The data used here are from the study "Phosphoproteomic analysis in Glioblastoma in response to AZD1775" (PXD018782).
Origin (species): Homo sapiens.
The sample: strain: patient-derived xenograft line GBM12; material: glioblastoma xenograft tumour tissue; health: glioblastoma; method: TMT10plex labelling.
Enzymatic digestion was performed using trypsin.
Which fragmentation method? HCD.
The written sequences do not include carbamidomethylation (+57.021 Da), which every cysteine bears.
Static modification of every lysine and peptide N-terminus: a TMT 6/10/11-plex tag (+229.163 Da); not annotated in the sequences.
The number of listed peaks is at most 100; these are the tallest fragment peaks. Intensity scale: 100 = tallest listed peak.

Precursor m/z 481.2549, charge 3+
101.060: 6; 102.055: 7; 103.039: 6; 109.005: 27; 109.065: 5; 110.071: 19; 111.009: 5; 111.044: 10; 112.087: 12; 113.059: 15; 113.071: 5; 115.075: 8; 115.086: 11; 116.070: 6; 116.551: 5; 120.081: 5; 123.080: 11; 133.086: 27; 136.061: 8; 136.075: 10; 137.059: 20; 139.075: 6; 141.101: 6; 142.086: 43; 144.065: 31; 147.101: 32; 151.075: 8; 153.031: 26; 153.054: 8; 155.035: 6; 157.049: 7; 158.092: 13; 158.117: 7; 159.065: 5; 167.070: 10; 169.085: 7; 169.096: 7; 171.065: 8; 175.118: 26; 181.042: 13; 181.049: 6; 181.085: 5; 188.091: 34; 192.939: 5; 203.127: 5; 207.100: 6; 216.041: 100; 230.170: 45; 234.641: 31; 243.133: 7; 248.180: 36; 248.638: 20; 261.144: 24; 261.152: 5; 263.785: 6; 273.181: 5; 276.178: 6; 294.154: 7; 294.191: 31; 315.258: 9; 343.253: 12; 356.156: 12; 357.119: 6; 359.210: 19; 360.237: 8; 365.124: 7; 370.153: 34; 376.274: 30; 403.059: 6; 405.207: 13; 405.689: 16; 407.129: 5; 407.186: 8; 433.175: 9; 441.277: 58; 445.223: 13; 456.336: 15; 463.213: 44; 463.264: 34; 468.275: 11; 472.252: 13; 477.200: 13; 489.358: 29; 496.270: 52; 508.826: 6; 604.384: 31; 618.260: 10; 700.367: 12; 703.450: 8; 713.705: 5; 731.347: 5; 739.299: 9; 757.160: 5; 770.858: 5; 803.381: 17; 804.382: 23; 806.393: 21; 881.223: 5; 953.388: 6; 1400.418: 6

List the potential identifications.
EHY[Phospho]VDLK, high, 99%

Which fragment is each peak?
102.055 Imm-E
110.071 Imm-H
136.075 Imm-Y
216.041 Imm-Y(ph)
230.170 tag ion
248.638 b2(2+)
359.210 b1
370.153 b3(2+)
376.274 y1
468.275 a2
477.200 b5(2+)
489.358 y2
496.270 b2
604.384 y3
703.450 y4
739.299 b3
953.388 b5

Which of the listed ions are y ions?
y1, y2, y3 and y4.